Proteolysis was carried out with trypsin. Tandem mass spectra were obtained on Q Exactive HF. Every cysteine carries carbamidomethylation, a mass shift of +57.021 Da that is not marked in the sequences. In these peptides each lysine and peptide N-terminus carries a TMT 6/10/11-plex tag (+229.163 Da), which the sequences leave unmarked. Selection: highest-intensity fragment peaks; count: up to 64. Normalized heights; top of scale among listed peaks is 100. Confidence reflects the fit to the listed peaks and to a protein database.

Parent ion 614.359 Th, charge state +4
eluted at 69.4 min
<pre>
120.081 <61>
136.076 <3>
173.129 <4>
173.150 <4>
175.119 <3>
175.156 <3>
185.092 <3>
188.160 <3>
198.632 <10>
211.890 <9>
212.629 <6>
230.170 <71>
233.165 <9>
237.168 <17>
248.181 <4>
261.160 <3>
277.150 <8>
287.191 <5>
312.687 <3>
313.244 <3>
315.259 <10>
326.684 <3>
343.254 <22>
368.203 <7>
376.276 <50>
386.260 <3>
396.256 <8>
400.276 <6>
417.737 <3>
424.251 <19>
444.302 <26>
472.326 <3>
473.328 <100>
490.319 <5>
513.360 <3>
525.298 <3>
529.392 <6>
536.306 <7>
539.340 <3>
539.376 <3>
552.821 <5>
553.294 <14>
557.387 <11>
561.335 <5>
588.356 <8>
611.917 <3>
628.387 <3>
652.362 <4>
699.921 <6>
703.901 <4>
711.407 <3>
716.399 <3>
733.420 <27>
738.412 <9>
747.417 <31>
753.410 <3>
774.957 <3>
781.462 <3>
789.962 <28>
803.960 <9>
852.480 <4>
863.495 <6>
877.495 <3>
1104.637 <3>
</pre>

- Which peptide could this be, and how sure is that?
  {"GHEVTVLRPSTSIFLDPK": "99%"}

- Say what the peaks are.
  473.33: y2; 230.17: intact tag; 120.08: F immonium; 376.28: y1; 747.42: b12 2+; 424.25: b2; 237.17: y2 2+; 553.29: b3; 738.41: b12-H2O 2+; 803.96: b13 2+; 233.17: internal IF-CO; 277.15: b3 2+; 396.26: a2; 588.36: y3; 368.20: b5-H2O 2+; 536.31: b13 3+; 212.63: b2 2+; 287.19: b1; 552.82: b8-NH3 2+; 561.34: b8 2+; 852.48: b6; 703.90: b11 2+; 652.36: b4; 525.30: a3; 417.74: b6-H2O 2+; 753.41: b5; 326.68: b4 2+; 185.09: internal PS; 261.16: internal IF; 1104.64: b8-NH3; 877.50: b14 2+

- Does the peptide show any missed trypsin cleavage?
  None.

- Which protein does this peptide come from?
  UDP-glucuronosyltransferase (Ugt2b36, Q3UEP4), residues 50 to 67.

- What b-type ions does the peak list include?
  b1, b2, b3, b4, b5, b6, b8, b11, b12, b13 and b14.